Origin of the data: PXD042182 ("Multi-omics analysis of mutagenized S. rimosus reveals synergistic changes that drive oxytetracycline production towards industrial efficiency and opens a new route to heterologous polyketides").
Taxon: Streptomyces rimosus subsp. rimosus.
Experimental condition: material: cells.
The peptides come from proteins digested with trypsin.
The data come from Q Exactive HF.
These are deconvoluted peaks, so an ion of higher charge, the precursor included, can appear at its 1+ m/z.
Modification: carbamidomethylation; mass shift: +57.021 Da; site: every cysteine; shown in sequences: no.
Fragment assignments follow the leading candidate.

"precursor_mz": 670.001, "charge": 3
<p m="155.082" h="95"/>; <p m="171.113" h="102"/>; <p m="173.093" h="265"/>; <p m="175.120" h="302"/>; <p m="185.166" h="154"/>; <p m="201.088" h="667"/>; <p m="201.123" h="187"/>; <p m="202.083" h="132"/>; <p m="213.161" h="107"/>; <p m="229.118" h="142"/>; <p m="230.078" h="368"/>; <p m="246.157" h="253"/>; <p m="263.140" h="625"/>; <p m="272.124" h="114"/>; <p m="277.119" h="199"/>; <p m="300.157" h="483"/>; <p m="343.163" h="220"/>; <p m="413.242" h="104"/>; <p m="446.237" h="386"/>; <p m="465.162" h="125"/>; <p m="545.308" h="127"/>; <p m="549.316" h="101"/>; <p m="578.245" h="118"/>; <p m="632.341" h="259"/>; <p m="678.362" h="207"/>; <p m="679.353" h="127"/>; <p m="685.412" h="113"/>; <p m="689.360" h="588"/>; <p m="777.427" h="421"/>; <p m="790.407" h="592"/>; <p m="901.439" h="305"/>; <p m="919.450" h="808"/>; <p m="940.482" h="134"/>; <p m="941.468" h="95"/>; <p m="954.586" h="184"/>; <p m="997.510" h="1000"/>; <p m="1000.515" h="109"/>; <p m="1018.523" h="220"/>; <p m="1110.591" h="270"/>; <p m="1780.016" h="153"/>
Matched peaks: 175.120 = y1; 246.157 = y2; 446.237 = y4; 545.308 = y5; 632.341 = y6; 689.360 = y7; 790.407 = y8; 919.450 = y9; 1018.523 = y10; 201.088 = b2; 300.157 = b3; 413.242 = b4; 901.439 = y9-H2O; 1000.515 = y10-H2O; 173.093 = a2; 171.113 = internal VA; 185.166 = internal VI-CO; 201.123 = internal IS; 213.161 = internal VI; 229.118 = internal EV; 272.124 = internal AEA; 465.162 = internal SFDD
Plausible peptides:
1. AEVISFDDLVETGSVAEAR (prob. 0.99)
Elemental formula: C86H138N22O33 | Calculated mass: 2006.9797 Da | Cleavages seen: 12 of 18 | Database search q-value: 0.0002 | Species: Streptomyces rimosus